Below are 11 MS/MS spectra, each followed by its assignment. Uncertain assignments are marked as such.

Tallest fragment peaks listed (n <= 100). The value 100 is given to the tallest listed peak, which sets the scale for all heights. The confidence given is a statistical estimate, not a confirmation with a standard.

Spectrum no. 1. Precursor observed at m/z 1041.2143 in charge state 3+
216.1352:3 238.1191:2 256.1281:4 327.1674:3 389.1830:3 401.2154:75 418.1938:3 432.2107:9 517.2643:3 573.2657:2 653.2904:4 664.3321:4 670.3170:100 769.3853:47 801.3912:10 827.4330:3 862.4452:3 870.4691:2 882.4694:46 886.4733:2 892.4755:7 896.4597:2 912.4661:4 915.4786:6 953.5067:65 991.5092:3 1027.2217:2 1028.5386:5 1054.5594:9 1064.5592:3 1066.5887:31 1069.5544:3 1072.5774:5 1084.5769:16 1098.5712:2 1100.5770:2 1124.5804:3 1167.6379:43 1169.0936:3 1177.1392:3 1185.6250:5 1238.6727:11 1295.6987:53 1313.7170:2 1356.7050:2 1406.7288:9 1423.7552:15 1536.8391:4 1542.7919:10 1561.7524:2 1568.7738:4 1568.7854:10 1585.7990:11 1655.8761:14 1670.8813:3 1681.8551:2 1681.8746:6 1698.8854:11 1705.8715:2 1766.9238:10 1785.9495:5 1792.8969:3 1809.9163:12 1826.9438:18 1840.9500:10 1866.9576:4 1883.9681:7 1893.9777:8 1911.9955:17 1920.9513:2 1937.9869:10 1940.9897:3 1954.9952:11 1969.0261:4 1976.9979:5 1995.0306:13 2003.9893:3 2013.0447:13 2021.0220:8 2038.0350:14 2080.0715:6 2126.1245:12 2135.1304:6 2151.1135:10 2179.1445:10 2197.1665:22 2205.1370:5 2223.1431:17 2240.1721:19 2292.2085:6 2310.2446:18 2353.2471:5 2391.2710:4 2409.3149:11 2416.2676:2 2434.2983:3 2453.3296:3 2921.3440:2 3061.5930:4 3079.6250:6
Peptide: SKSDVFHLGLTK[Carbamyl]NDLQGATLAIVPGDPER (more likely than not, 80%)
Observed mass: 3120.621 Da
Assigned peaks:
b2: 216.14
y3: 401.22
b4: 418.19
b5: 517.26
y5: 573.27
y6-17: 653.29
b6: 664.33
y6: 670.32
y7: 769.39
b7: 801.39
y8: 882.47
b8-18: 896.46
y9: 953.51
y10: 1066.59
b10: 1084.58
y11: 1167.64
b22^2: 1177.14
b11: 1185.63
y12: 1238.67
y13: 1295.70
y14-17: 1406.73
y14: 1423.76
y15: 1536.84
b14-17: 1568.77
b14: 1585.80
a15: 1670.88
b15-17: 1681.86
b15: 1698.89
b16-17: 1809.92
b16: 1826.94
b17: 1883.97
b18-17: 1937.99
b18: 1955.00
y19-17: 2021.02
b21-17: 2223.14
b21: 2240.17
b22: 2353.25
b23-18: 2434.30

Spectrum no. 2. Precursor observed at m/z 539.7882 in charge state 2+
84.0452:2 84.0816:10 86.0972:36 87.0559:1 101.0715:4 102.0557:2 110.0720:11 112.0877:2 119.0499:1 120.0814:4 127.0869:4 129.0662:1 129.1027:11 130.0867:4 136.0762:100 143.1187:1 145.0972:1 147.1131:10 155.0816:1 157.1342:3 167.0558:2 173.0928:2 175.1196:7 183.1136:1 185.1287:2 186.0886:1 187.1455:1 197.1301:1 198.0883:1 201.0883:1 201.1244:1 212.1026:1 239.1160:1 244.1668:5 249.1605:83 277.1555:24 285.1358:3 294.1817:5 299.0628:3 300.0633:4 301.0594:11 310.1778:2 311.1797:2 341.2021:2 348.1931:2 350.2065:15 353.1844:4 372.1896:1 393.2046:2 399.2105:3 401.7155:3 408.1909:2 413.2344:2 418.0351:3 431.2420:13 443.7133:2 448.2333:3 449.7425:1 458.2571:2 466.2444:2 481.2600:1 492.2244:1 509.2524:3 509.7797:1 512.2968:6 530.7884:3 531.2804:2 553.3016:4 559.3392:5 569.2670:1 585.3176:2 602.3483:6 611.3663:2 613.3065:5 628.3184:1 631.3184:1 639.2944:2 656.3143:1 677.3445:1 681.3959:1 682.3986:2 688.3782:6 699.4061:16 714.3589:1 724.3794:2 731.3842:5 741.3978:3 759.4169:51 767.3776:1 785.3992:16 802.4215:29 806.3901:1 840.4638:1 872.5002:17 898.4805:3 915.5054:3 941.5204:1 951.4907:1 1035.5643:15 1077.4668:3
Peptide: YLAEK[Carbamyl]HFK (highly likely, 90%)
Share of listed intensity explained: 61% | Observed mass: 1077.562 Da
Assigned peaks:
imm(E-18): 84.05
imm(K-17): 84.08
imm(L/I): 86.10
imm(E): 102.06
imm(H): 110.07
imm(F): 120.08
y1-18: 129.10
y1-17: 130.09
imm(Y): 136.08
y1: 147.11
int LA-28: 157.13
int AE-28: 173.09
int LA: 185.13
int AE: 201.09
a2: 249.16
b2: 277.16
int HF: 285.14
y2: 294.18
b3: 348.19
int AEK[Carbamyl]: 372.19
b6^2: 393.20
y6^2: 401.72
y3: 431.24
y7-17^2: 449.74
y7^2: 458.26
prec-18^2: 530.79
prec-17^2: 531.28
y4-17: 585.32
y4: 602.35
y5-17: 714.36
y5: 731.38
b6-18: 767.38
b6: 785.40
y6: 802.42
y7-17: 898.48
y7: 915.51

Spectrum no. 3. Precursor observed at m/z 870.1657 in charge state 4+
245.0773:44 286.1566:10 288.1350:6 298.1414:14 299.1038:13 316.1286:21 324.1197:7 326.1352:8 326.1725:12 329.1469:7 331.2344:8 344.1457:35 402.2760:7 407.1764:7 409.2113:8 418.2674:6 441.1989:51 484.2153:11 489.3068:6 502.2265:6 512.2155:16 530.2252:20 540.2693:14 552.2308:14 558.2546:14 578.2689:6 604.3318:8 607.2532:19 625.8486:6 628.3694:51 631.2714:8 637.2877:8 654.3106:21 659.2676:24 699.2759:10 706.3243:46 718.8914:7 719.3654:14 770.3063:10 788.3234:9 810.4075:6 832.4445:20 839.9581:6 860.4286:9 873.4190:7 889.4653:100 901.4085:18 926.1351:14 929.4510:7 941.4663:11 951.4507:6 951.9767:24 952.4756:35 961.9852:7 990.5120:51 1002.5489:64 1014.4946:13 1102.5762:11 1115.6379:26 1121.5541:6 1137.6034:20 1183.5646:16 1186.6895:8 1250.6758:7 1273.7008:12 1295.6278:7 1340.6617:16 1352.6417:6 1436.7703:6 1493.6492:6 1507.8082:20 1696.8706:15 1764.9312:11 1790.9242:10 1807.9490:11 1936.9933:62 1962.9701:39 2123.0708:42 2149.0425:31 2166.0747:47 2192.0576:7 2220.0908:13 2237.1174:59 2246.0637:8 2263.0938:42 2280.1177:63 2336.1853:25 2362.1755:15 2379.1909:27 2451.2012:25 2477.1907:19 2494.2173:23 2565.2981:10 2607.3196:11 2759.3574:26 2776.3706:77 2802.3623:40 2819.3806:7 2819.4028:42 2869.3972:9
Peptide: EDVWEPDLDVNWGDEK[Carbamyl]AWLTHRDPEALAK (highly likely, 90%)
Share of listed intensity explained: 43% | Observed mass: 3476.634 Da
Assigned peaks:
b2: 245.08
int PEA: 298.14
b3-18: 326.14
int PDL: 326.17
int DVN: 329.15
y3: 331.23
b3: 344.15
y4: 402.28
int PDLD: 441.20
b4-18: 512.22
b4: 530.23
int PDLDV: 540.27
y11^2: 625.85
y6: 628.37
a5: 631.27
int PDLDVN: 654.31
b5: 659.27
y12^2: 718.89
y14^2: 839.96
y16^2: 961.99
y17^2: 990.51
y10: 1137.60
y11: 1250.68
y12: 1436.77
y13: 1507.81
y15-17: 1790.92
y15: 1807.95
y17-17: 1962.97
y18-17: 2149.04
y18: 2166.07
y19-17: 2263.09
y19: 2280.12
y20-17: 2362.18
y20: 2379.19
y21-17: 2477.19
y21: 2494.22
y22: 2607.32
y24-17: 2802.36
y24: 2819.38

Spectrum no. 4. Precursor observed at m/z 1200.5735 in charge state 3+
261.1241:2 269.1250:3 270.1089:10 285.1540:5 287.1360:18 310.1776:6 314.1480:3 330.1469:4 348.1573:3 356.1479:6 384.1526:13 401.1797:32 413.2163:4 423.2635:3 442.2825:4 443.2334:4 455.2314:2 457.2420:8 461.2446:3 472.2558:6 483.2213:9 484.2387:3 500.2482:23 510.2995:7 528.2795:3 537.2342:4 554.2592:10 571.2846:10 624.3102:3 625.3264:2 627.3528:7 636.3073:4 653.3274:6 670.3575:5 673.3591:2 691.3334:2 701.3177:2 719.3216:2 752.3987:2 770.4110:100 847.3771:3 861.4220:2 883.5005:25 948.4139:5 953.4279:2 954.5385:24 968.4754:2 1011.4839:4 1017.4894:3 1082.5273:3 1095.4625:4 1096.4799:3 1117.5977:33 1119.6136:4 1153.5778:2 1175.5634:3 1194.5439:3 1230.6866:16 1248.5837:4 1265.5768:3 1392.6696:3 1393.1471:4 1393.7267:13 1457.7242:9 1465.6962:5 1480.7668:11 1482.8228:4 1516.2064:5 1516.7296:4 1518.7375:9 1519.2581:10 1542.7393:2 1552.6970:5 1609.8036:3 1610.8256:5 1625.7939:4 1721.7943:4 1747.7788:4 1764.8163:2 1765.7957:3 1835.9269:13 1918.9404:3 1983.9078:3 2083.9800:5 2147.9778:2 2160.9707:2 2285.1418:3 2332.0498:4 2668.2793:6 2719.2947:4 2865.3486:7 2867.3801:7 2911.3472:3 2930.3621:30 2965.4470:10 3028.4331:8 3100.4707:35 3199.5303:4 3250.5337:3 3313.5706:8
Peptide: DK[Carbamyl]NVAVFDTAFHQTM[Oxidation]PEESYLYALPYSLYK (highly likely, 90%)
Share of listed intensity explained: 72% | Observed mass: 3598.699 Da
Assigned peaks:
int PY: 261.12
b2-18: 269.13
b2-17: 270.11
b2: 287.14
y2: 310.18
int PYS-18: 330.15
int PYS: 348.16
int PEE: 356.15
b3-17: 384.15
b3: 401.18
y3: 423.26
int LPYS: 461.24
a4: 472.26
b4-17: 483.22
b4: 500.25
y4: 510.30
b5-17: 554.26
b5: 571.28
b6-17: 653.33
b6: 670.36
y5: 673.36
y6-18: 752.40
y6: 770.41
y14-17^2: 861.42
y7: 883.50
y8: 954.54
b19-17^2: 1095.46
y9: 1117.60
y10: 1230.69
y20^2: 1248.58
y11: 1393.73
y24^2: 1465.70
y12: 1480.77
b13: 1516.73
y13: 1609.80
b15-17: 1747.78
b15: 1764.82
y15: 1835.93
y17: 2083.98
y19-17: 2332.05
y22: 2668.28
y23-64: 2719.29
y24: 2930.36
y25-64: 2965.45
y26: 3100.47
y27: 3199.53
y28: 3313.57

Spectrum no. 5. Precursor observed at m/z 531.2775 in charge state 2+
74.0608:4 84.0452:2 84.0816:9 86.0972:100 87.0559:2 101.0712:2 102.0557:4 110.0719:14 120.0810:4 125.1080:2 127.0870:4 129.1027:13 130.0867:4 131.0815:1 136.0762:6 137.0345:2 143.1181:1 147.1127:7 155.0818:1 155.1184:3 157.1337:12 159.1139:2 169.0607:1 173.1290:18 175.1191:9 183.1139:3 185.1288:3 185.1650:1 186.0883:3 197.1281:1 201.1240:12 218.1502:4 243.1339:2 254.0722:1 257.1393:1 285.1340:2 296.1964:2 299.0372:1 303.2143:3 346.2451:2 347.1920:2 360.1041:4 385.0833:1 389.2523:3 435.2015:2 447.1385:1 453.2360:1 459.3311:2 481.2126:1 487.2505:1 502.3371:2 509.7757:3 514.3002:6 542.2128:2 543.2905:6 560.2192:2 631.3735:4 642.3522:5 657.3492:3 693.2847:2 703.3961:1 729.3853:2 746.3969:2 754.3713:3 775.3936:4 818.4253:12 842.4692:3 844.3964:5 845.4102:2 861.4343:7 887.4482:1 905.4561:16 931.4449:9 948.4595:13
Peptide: LSDDELK[Carbamyl]AK (highly likely, 90%)
Share of listed intensity explained: 58% | Observed mass: 1060.540 Da
Assigned peaks:
imm(E-18): 84.05
imm(K-17): 84.08
imm(L/I): 86.10
imm(E): 102.06
y1-18: 129.10
y1-17: 130.09
y1: 147.11
a2: 173.13
b2-18: 183.11
b2: 201.12
y2: 218.15
int EL: 243.13
int DDE: 360.10
y3: 389.25
int SDDE: 447.14
y4: 502.34
b5-18: 542.21
b5: 560.22
y5: 631.37
y6-17: 729.39
y6: 746.40
b7: 844.40
y7: 861.43
y8-17: 931.44
y8: 948.46

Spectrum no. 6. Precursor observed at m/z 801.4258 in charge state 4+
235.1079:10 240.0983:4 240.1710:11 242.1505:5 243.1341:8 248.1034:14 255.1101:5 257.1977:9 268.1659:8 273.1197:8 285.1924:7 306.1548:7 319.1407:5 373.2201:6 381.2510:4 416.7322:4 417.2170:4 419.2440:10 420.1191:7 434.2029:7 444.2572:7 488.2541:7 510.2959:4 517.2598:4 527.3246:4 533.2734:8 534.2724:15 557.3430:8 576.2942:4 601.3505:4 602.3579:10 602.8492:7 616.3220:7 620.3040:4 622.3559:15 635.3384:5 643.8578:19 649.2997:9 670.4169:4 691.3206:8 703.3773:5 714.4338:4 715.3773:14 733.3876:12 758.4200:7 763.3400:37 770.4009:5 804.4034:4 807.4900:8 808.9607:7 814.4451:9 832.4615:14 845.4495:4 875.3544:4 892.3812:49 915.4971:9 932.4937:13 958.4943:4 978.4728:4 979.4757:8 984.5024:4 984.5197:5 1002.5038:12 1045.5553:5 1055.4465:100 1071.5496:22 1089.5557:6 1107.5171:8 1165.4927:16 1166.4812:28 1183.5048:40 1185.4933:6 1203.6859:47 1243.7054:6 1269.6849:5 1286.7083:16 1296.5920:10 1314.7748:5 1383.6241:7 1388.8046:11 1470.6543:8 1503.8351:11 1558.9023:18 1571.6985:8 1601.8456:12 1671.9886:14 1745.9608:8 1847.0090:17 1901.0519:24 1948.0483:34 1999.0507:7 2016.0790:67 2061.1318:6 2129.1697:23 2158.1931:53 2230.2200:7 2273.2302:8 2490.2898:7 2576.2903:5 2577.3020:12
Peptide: LPIAFKKYAAQVSIVTSSLQYENDDLMR with an M+2 precursor (highly likely, 90%)
Share of listed intensity explained: 30% | Observed mass: 3201.674 Da (M+2 peak)
Assigned peaks:
y2: 306.15
y3: 419.24
int YAAQ: 434.20
y4: 534.27
int PIAFK: 557.34
y5: 649.30
y6: 763.34
y7-17: 875.35
y7: 892.38
y8: 1055.45
y9-18: 1165.49
y9-17: 1166.48
y9: 1183.50
y10: 1296.59
y11: 1383.62
y12: 1470.65
y13: 1571.70

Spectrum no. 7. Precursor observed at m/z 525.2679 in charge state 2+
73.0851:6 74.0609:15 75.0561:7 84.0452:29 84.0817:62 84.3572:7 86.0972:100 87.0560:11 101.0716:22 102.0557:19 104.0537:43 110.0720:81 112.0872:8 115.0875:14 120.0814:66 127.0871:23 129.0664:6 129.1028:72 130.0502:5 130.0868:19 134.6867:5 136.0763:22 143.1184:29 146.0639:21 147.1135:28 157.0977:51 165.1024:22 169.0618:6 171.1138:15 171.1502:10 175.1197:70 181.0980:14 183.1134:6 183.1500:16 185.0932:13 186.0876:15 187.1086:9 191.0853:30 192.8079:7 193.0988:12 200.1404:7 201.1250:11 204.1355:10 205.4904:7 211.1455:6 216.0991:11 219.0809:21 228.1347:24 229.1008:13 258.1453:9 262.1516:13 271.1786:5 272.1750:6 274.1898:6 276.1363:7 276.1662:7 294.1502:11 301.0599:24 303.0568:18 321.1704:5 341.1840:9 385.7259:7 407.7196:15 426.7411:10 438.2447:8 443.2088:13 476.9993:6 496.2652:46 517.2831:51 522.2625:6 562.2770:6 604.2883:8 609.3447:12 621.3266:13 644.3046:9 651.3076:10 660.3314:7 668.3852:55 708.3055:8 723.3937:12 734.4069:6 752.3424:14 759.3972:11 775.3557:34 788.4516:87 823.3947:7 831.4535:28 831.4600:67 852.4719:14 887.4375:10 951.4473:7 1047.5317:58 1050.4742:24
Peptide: MSPIEK[Carbamyl]SSK (about even, 60%)
Observed mass: 1048.521 Da
Assigned peaks:
imm(E-18): 84.05
imm(K-17): 84.08
imm(L/I): 86.10
imm(E): 102.06
imm(M): 104.05
y1-18: 129.10
y1-17: 130.09
y1: 147.11
a2: 191.09
b2: 219.08
y7-17^2: 407.72
b8-18^2: 443.21
y5: 621.33
y6: 734.41
y7: 831.46

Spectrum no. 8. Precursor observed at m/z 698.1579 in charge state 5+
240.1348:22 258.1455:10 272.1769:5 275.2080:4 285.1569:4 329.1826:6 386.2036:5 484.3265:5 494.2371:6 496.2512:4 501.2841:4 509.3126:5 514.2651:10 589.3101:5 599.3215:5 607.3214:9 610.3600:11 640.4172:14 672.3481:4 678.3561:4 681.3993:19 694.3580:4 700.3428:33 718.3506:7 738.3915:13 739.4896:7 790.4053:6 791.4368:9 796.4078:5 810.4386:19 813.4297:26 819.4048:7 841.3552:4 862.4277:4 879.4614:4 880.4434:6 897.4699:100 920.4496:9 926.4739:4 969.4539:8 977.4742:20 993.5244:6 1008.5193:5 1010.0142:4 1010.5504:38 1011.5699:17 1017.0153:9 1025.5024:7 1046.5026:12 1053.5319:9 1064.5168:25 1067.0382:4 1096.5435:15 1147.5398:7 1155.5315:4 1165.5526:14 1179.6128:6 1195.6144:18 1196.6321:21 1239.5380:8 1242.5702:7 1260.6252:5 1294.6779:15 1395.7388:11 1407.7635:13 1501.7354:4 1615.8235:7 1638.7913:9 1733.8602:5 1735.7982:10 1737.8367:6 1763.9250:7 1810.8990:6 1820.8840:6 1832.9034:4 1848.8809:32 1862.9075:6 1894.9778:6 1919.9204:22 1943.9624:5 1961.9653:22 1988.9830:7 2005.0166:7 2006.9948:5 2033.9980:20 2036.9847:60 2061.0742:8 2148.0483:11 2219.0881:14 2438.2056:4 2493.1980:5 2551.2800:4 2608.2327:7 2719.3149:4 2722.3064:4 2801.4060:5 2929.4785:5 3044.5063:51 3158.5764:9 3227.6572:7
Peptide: ASVALN[Deamidated]GAHLLSWKPEGEEEGLWLSEATSFKK with an M+1 precursor (highly likely, 90%)
Share of listed intensity explained: 38% | Observed mass: 3485.753 Da (M+1 peak)
Assigned peaks:
b3-18: 240.13
b3: 258.15
y2: 275.21
b4: 329.18
y4: 509.31
y5: 610.36
y6: 681.40
prec-18^5: 694.36
y7: 810.44
y8-18: 879.46
y8-17: 880.44
y8: 897.47
y9-17: 993.52
y9: 1010.55
y10-17: 1179.61
y10: 1196.63
y16: 1810.90
y18: 2036.98
y19-17: 2148.05
y21: 2438.21
y22: 2551.28
y24: 2801.41
y26: 2929.48
y27: 3044.51

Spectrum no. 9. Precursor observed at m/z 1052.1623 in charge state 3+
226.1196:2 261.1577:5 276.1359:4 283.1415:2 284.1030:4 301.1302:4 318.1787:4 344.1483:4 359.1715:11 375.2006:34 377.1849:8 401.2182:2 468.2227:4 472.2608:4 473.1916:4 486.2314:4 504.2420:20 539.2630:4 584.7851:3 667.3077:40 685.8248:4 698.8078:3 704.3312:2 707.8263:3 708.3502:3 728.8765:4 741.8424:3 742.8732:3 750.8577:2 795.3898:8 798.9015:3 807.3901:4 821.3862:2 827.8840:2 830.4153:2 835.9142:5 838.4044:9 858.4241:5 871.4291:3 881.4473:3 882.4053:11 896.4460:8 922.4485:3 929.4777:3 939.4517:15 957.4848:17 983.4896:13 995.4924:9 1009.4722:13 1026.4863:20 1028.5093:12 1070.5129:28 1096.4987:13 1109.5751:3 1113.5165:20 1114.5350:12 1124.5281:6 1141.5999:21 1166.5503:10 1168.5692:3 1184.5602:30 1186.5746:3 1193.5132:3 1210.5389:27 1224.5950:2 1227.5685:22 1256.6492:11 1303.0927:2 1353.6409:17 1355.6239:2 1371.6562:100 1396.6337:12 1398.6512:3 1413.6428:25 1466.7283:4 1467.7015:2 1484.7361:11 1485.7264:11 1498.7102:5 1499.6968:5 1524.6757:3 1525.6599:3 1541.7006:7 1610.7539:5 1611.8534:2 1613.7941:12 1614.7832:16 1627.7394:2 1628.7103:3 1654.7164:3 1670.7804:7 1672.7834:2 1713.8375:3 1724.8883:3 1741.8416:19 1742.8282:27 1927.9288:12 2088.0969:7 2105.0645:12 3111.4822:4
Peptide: FGASISGSH[Carbamidomethyl]VAIDDIEGAWNSSTKYEGGNK (less likely, 30%) or FGASISGSHVAID[Carbamidomethyl]DIEGAWNSSTKYEGGNK (less likely, 20%) or FGASISGSHVAIDD[Carbamidomethyl]IEGAWNSSTKYEGGNK (less likely, 20%)
Localization is not certain.
Observed mass: 3153.465 Da
Assigned peaks, taking the likeliest candidate:
y2: 261.16
b3: 276.14
y3: 318.18
int IDD: 344.15
y4: 375.20
int DDIE: 473.19
y5-18: 486.23
y5: 504.24
y6: 667.31
y12^2: 685.82
b14^2: 707.83
y7: 795.39
y8: 896.45
y9: 983.49
y10: 1070.51
y11-18: 1166.55
y11: 1184.56
y22^2: 1224.60
y14: 1498.71
y15: 1627.74
b17: 1713.84

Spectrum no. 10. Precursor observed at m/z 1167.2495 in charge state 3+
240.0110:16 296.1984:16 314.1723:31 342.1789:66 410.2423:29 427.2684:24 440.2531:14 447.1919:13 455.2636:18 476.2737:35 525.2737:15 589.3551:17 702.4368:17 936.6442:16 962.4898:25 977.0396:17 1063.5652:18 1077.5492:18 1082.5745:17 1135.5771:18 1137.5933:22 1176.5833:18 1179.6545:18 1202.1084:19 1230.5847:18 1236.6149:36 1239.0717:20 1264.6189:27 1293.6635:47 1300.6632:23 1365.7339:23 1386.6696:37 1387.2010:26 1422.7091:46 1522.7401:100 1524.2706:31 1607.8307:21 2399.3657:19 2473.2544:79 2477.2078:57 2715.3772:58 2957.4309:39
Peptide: GGLNLSNEELAETFTEWNKGELNSYLIDITK with an M+1 precursor (highly likely, 90%)
Share of listed intensity explained: 37% | Observed mass: 3498.727 Da (M+1 peak)
Assigned peaks:
int ELA: 314.17
b4: 342.18
a5: 427.27
b5: 455.26
y4: 476.27
b6-17: 525.27
y5: 589.36
y6: 702.44
y18-17^2: 1077.55
y10: 1179.65
y21^2: 1236.61
y12: 1365.73
y26^2: 1522.74
y25: 2957.43

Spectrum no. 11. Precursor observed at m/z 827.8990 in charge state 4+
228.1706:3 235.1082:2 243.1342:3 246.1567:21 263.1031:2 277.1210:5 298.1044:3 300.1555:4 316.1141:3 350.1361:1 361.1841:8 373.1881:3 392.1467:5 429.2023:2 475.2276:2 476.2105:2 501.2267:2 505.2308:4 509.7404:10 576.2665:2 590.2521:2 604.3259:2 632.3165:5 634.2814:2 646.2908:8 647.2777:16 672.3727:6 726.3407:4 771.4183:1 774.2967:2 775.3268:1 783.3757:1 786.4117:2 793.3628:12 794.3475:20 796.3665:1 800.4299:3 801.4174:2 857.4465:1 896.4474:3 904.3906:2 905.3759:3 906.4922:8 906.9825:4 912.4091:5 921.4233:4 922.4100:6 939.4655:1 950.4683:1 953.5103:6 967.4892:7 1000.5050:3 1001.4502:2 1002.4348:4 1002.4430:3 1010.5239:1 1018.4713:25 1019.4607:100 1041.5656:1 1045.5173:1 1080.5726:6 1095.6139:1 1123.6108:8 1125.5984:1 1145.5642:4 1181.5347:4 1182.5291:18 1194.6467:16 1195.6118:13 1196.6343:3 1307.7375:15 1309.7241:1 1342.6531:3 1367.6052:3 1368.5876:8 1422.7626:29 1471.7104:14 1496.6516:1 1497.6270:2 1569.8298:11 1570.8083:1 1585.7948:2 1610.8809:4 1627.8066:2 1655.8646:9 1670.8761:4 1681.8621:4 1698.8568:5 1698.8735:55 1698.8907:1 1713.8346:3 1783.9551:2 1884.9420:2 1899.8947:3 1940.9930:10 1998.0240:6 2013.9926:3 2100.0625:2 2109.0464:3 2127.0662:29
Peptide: VKPIRDEDGLAIDFEIEGEYPQFGNN[Deamidated]DAR (about even, 60%) or VKPIRDEDGLAIDFEIEGEYPQFGN[Deamidated]NDAR (less likely, 35%)
Localization is not certain.
Observed mass: 3307.567 Da
Assigned peaks, taking the likeliest candidate:
b2: 228.17
int DF-28: 235.11
int EI: 243.13
y2: 246.16
int DF: 263.10
int FE: 277.12
int EGE-18: 298.10
int AID: 300.16
int EGE: 316.11
int GEY: 350.14
y3: 361.18
int PQF: 373.19
int DFE: 392.15
int EIEG: 429.20
y4: 476.21
y9-18^2: 501.23
int IDFE: 505.23
y5: 590.25
y6: 647.28
int PIRDED: 726.34
y7: 794.35
y8-18: 904.39
y8-17: 905.38
b16^2: 906.49
y8: 922.41
b8: 953.51
y9-18: 1001.45
y9-17: 1002.43
b9: 1010.52
y9: 1019.46
a10: 1095.61
b10: 1123.61
b20^2: 1145.56
y10: 1182.53
b11: 1194.65
b12: 1307.74
y12: 1368.59
b13: 1422.76
y13: 1497.63
b14: 1569.83
a15: 1670.88
b15-17: 1681.86
b15: 1698.87
b17: 1940.99
b18: 1998.02
b19-18: 2109.05
b19: 2127.07

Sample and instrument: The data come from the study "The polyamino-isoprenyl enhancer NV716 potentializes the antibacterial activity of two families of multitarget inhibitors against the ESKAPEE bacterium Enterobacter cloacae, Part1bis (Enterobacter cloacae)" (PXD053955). The sample derives from Enterobacter cloacae. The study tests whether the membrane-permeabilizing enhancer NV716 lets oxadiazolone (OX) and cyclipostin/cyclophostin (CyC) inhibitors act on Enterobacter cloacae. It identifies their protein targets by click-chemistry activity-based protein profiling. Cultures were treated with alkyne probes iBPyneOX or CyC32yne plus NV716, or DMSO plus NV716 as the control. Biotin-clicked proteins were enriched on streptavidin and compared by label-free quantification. The digesting enzyme was trypsin. What were the spectra measured on? Q Exactive Plus. These are deconvoluted peaks, so an ion of higher charge, the precursor included, can appear at its 1+ m/z.